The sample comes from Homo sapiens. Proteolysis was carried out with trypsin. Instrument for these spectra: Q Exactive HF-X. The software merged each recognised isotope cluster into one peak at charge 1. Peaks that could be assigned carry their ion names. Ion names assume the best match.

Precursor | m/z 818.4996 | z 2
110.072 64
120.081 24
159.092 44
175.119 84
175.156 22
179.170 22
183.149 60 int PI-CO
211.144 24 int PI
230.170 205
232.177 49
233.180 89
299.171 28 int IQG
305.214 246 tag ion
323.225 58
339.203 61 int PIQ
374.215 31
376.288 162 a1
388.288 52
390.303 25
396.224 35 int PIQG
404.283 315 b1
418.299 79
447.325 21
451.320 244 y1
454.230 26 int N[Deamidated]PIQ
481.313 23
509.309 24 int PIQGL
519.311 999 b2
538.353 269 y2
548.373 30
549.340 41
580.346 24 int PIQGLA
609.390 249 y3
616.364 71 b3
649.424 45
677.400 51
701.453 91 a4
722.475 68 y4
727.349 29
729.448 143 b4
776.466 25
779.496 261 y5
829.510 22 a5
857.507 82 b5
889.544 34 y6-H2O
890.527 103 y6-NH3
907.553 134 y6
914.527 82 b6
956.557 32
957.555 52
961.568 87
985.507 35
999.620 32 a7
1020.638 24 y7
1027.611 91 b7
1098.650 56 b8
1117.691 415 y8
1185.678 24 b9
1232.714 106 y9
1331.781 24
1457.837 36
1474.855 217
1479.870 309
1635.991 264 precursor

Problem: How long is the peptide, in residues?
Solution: Residues: 10.

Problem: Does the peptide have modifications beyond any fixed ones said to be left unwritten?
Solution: Reportable modification: yes; a TMTpro tag on the N-terminus, deamidation on N2 and a TMTpro tag on K10.

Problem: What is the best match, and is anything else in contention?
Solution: [TMTpro]-VN[Deamidated]PIQGLASK[TMTpro] [0.99]